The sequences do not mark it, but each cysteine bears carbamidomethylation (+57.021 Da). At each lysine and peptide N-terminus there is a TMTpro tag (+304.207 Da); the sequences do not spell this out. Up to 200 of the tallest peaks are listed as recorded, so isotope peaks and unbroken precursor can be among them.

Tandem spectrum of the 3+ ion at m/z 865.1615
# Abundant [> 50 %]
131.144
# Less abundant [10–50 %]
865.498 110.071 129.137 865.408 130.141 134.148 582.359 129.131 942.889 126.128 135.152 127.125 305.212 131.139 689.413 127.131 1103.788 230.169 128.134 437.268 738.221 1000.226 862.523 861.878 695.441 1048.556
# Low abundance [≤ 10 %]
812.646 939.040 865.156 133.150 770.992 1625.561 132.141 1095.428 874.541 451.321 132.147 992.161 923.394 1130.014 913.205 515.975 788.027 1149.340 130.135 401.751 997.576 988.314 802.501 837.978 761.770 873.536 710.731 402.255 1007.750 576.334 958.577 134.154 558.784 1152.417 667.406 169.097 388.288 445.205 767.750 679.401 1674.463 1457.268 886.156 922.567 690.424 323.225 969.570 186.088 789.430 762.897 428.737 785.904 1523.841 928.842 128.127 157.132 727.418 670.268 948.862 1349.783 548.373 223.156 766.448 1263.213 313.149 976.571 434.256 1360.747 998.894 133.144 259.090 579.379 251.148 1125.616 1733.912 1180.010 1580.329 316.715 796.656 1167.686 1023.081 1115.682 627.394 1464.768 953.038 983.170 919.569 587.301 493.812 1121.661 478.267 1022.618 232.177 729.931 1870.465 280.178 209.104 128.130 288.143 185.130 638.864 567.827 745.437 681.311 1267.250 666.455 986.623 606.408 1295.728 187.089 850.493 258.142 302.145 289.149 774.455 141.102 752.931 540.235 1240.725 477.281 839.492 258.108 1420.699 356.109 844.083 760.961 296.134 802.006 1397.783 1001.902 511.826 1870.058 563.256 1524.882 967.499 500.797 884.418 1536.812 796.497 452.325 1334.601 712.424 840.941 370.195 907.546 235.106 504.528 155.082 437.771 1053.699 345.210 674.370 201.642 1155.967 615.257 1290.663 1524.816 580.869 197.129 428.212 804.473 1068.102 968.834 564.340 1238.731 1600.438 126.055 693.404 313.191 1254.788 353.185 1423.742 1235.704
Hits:
- EAALLALEEDIQANLIMK	0.99
Modifications: only the fixed ones
Calculated mass: 2592.4694 Da
Explained intensity: 36%
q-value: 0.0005
Measured neutral mass: 2592.463 Da
Peak annotations: 126.128 is tag reporter | 127.125 is tag reporter | 127.131 is tag reporter | 128.127 is tag reporter | 128.130 is tag reporter | 128.134 is tag reporter | 129.131 is tag reporter | 129.137 is tag reporter | 130.135 is tag reporter | 130.141 is tag reporter | 131.139 is tag reporter | 131.144 is tag reporter | 132.141 is tag reporter | 132.147 is tag reporter | 133.144 is tag reporter | 133.150 is tag reporter | 134.148 is tag reporter | 134.154 is tag reporter | 135.152 is tag reporter | 305.212 is intact tag | 434.256 is b1 | 451.321 is y1 | 452.325 is y1 isotope | 576.334 is b3 | 582.359 is y2 | 689.413 is b4 | 695.441 is y3 | 802.501 is b5 | 873.536 is b6 | 922.567 is y5 | 953.038 is y14++ | 976.571 is y6-NH3 | 986.623 is b7 | 1115.682 is b8 | 1121.661 is y7 | 1349.783 is y9

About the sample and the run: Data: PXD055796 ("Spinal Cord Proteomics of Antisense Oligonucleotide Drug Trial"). Sample source (organism): Homo sapiens. The sample: run type: fraction series; material: spinal cord tissue; extract: high-pH reversed-phase peptide fraction; fraction: 86. Enzymatic digestion was performed using trypsin. Fragmentation: HCD; instrument: Orbitrap Astral.